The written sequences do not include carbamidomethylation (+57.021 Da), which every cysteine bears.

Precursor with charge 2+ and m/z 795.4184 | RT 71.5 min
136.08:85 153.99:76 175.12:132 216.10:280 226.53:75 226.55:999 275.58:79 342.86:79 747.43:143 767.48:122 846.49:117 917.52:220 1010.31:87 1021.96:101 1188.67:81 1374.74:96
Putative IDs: {"SQADGTLAVTFPNIR": "strong, 90%"}
Modified residues: none; Elemental formula: C69H112N20O23; Theoretical neutral mass: 1588.8209 Da; Bond coverage: 5 of 14; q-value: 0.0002; Protein match: Peptidase S9 prolyl oligopeptidase catalytic domain-containing protein (FOMPIDRAFT_1029615, S8EA37); Position in protein: 81-95; Neutral mass: 1588.822 Da
Peak identities: 175.12: y1, 216.10: b2, 846.49: y7, 917.52: y8, 1188.67: y11, 1374.74: y13

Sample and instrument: Species: Fomitopsis pinicola. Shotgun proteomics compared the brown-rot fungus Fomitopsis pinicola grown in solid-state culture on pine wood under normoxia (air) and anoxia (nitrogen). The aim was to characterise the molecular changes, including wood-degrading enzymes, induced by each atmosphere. Proteins were cut into peptides with trypsin. What were the spectra measured on? Orbitrap Exploris 480.